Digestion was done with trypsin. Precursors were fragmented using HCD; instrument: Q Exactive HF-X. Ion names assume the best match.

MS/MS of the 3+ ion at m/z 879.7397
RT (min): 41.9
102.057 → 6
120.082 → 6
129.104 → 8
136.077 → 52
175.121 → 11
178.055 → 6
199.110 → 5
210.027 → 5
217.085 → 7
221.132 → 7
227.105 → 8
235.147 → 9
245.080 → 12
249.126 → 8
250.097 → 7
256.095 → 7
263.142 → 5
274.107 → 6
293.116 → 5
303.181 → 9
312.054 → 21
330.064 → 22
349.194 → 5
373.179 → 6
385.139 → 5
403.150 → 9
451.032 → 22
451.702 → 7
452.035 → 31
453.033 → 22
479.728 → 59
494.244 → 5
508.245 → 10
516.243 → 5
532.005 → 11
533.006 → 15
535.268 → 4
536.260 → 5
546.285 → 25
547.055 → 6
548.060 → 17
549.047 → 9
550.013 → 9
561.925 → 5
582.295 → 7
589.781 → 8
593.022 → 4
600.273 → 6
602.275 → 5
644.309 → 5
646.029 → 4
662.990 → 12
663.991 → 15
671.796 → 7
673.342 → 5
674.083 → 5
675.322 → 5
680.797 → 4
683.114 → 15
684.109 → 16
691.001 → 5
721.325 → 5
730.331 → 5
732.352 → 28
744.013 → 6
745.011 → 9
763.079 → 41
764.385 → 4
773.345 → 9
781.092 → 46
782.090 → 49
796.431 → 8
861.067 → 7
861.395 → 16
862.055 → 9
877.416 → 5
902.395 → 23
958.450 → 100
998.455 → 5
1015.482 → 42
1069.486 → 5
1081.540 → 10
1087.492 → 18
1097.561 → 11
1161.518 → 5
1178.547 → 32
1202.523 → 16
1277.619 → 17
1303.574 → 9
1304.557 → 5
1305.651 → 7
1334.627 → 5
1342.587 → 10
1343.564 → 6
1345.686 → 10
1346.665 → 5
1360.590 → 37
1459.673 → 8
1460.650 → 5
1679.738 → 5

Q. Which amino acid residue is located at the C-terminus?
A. It is arginine (R).

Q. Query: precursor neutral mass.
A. It is 2636.197 Da, since (m/z − 1.00728) × 3 gives that value.

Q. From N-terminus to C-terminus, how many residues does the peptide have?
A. Residue count: 23.

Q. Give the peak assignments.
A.
y8 958.450
y8 2+ 479.728
immonium Y 136.077
b9 1015.482
y12 1360.590
b10 1178.547
y6 732.352
y4 546.285
b8 902.395
y9 1087.492
b11 1277.619
y7 861.395
y10 1202.523
internal DE 245.080
y1 175.121
b9 2+ 508.245
y12-H2O 1342.587
b7 773.345
y2 303.181
internal YV-CO 235.147
y11 1303.574
internal GTDE 403.150
b10 2+ 589.781
y13 1459.673
internal EP 227.105
internal TD 217.085
b8 2+ 451.702
internal GTD-H2O 256.095
y12-H2O 2+ 671.796
y12-NH3 1343.564
internal GTD 274.107
immonium E 102.057
internal VGTD 373.179
y13 2+ 730.331
internal EP-CO 199.110
y9-H2O 1069.486
y5 675.322
b5 516.243
b10-NH3 1161.518
y13-H2O 2+ 721.325
b12 1334.627
b6 644.309
internal YV 263.142
b9-NH3 998.455
y12 2+ 680.797

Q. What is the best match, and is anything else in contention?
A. NKGTDQEEIYVGTDEPEGEGWQR (0.99)

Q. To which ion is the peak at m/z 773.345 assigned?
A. At m/z 773.345: b7, corresponding to the first 7 residues (NKGTDQE), charge 1+.